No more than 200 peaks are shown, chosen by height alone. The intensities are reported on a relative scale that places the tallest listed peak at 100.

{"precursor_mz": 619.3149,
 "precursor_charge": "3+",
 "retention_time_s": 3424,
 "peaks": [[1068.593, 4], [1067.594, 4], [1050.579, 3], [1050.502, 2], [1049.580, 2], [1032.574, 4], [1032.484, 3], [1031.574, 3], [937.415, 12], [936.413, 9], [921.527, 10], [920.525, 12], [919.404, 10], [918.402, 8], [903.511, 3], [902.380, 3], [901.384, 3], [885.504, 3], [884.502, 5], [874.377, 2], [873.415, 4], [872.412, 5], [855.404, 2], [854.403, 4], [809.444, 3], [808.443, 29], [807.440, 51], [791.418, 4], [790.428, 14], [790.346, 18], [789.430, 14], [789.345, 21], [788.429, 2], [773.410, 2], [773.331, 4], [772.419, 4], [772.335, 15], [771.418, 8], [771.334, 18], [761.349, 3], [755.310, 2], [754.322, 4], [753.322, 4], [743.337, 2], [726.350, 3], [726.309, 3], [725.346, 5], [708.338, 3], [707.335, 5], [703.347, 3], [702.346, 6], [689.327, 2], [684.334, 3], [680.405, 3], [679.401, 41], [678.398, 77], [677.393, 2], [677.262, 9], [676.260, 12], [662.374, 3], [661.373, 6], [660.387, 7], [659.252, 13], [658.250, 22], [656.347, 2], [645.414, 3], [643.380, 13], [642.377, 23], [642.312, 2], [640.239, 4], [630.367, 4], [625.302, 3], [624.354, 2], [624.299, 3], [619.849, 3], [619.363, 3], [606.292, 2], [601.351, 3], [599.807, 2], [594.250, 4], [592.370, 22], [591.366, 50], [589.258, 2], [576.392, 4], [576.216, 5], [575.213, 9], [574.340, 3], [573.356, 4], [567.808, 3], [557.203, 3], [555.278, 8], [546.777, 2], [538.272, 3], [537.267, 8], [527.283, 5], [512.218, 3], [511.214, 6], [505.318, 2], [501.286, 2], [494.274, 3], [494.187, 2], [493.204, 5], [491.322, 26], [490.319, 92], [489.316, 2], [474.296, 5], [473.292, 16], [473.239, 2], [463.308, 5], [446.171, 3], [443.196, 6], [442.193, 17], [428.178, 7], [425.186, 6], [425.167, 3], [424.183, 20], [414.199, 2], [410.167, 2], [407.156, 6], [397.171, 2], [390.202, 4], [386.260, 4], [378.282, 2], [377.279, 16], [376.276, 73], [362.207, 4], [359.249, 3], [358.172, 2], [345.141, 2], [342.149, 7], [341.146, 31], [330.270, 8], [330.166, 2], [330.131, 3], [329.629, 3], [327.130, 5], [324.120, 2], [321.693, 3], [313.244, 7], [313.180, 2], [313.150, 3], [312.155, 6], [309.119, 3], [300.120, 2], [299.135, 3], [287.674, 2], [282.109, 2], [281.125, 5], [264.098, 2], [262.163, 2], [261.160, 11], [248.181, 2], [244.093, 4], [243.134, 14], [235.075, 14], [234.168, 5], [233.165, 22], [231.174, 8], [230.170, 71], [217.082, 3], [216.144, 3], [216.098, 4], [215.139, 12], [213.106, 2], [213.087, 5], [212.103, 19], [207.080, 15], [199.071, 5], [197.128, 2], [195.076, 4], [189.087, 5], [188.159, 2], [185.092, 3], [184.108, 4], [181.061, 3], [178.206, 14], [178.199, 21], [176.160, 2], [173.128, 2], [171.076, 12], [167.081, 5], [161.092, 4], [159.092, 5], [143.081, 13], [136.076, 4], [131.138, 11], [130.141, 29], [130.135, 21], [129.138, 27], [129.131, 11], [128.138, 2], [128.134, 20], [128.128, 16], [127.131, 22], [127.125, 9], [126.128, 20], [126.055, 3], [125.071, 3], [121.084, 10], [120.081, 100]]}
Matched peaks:
F immonium 120.081
F immonium iso1 121.084
reporter ion 126.128
reporter ion 127.125
reporter ion 127.131
reporter ion 128.128
reporter ion 128.134
reporter ion 128.138
reporter ion 129.131
reporter ion 129.138
reporter ion 130.135
reporter ion 130.141
reporter ion 131.138
int(ST-28) 161.092
int(SP-18) 167.081
b2-64 171.076
int(PN-28) 184.108
int(SP) 185.092
int(ST) 189.087
int(TL-18) 197.128
int(ES-18) 199.071
a2 207.080
int(PN) 212.103
int(PN) iso1 213.106
int(TL) 215.139
int(TN) 216.098
int(TL) iso1 216.144
int(ES) 217.082
intact tag 230.170
intact tag iso1 231.174
int(LF-28) 233.165
int(LF-28) iso1 234.168
b2 235.075
int(LE) 243.134
int(NE) 244.093
int(LF) 261.160
int(LF) iso1 262.163
int(SPN-18) 281.125
y3-17^2 287.674
int(SPN) 299.135
int(LES-18) 312.155
int(NET-18) 327.130
int(LES) 330.166
int(PNE) 341.146
int(PNE) iso1 342.149
int(NET) 345.141
y1-17 359.249
int(TLF) 362.207
y1 376.276
y1 iso1 377.279
y1 iso2 378.282
int(FLE) 390.202
int(SPNE) 428.178
int(PNET) 442.193
int(PNET) iso1 443.196
b4 446.171
y2-17 473.292
y2-17 iso1 474.296
y2 490.319
y2 iso1 491.322
b5-64 511.214
b5-64 iso1 512.218
int(PNETL) 555.278
b5-18 557.203
y3-18 573.356
y3-17 574.340
b5 575.213
b5 iso1 576.216
y3 591.366
y3 iso1 592.370
b6-18 658.250
b6-18 iso1 659.252
y4-18 660.387
y4-17 661.373
y4-17 iso1 662.374
b6 676.260
b6 iso1 677.262
y4 678.398
y4 iso1 679.401
y4 iso2 680.405
int(PNETLF) 702.346
int(PNETLF) iso1 703.347
b7-64 725.346
b7-64 iso1 726.350
a7 761.349
b7-18 771.334
b7-18 iso1 772.335
b7 789.345
y5-18 789.430
b7 iso1 790.346
y5-18 iso1 790.428
y5 807.440
y5 iso1 808.443
y5 iso2 809.444
b8-64 872.412
b8-64 iso1 873.415
b8-18 918.402
y6 920.525
y6 iso1 921.527
b8 936.413
y7-18 1049.580
y7-18 iso1 1050.579
y7 1067.594
y7 iso1 1068.593
Peptide call: M(ox)SPNETLFLESTNK(tmt)
Conf.: confident
Elemental formula: C77[13C]4H131N18[15N]O28S
Calculated mass: 1854.9236 Da
Bond coverage: 11 of 13
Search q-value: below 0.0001
Source protein: Ras-related GTP-binding protein C (Rragc, Q99K70)
Position in protein: 84-97
Species: Mus musculus

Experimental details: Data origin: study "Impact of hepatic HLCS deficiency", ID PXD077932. The sample analysed here came from Mus musculus. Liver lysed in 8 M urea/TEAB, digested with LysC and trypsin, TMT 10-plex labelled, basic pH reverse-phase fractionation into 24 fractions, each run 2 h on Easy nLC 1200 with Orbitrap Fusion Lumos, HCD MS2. Experimental condition: run type: fraction series; material: liver; genotype: Hlcs floxed; time: 24 h fasted; tmt mix: eGFP-injected control and iCre-injected Hlcs liver knockout; fraction: 20. Protein cleavage by trypsin. Instrument = Orbitrap Fusion Lumos; fragmentation = HCD.